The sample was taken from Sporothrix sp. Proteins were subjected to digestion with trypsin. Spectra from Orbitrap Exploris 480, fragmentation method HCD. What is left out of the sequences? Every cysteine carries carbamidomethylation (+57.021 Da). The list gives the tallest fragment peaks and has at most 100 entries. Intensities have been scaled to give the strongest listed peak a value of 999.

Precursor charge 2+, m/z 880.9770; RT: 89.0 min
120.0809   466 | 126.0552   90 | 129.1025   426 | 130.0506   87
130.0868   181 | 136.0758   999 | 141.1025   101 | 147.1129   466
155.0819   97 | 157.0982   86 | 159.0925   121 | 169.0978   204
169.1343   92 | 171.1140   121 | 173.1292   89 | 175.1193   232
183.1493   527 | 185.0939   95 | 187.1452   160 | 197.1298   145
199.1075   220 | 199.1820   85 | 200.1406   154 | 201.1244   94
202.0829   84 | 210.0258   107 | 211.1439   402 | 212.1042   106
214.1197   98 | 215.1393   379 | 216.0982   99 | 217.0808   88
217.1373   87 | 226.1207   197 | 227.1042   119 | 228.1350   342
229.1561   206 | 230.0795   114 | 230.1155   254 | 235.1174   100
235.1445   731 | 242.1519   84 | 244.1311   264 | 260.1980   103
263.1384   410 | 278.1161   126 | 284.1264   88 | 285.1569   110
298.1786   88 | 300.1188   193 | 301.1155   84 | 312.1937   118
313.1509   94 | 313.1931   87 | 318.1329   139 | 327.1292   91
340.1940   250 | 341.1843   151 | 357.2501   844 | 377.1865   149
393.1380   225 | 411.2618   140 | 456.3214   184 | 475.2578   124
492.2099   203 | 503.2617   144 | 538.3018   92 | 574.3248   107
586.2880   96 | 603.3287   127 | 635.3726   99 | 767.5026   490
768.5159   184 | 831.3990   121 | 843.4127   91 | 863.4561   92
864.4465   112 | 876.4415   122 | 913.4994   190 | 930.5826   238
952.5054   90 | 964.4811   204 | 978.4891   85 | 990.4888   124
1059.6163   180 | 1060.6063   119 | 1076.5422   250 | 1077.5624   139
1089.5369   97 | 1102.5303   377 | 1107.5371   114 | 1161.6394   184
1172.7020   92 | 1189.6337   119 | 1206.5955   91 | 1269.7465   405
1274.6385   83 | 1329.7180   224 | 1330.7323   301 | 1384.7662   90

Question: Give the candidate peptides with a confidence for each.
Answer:
1. VYNDPLEYPTIVPLK (prob. 99%)

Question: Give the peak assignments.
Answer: 147.1129 (y1) | 260.1980 (y2) | 357.2501 (y3) | 456.3214 (y4) | 767.5026 (y7) | 930.5826 (y8) | 1059.6163 (y9) | 1172.7020 (y10) | 1269.7465 (y11) | 635.3726 (y11^2) | 1384.7662 (y12) | 263.1384 (b2) | 377.1865 (b3) | 492.2099 (b4) | 831.3990 (b7) | 129.1025 (y1-18) | 130.0868 (y1-17) | 235.1445 (a2) | 312.1937 (int PTI) | 327.1292 (int NDP) | 393.1380 (int YND) | 411.2618 (int PTIV) | 475.2578 (int YPTI) | 136.0758 (Imm-Y)